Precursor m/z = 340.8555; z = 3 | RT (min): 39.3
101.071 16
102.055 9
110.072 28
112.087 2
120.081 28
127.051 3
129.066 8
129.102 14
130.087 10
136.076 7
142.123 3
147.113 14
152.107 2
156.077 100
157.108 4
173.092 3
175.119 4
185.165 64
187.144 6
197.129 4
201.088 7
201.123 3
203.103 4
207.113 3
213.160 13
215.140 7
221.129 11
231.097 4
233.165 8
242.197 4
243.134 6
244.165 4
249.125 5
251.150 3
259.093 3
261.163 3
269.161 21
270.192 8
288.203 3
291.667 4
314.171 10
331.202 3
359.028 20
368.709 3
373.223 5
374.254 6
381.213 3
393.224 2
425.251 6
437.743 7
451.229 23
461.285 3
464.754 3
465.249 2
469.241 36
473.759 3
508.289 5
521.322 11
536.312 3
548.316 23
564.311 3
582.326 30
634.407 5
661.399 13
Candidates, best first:
1. GAEELFARK - 65%
2. something unlisted - 35%
Neutral mass: 1019.545 Da
Fragment ions:
mz,ion
147.11,y1 +K
374.25,y3 +AR
521.32,y4 +F
261.16,y4++
634.41,y5 +L
129.07,b2 +GA
129.10,y1-H2O
130.09,y1-NH3
373.22,y6-H2O++
437.74,y7-H2O++
473.76,y8-NH3++
101.07,a2
102.06,Imm-E
112.09,Imm-R-NH3
120.08,Imm-F

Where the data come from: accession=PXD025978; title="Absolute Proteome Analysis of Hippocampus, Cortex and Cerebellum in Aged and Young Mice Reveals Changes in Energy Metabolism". Sample organism: Mus musculus. Enzyme used for proteolysis: trypsin. The peptide ions were fragmented by HCD; the mass spectrometer was Q Exactive HF.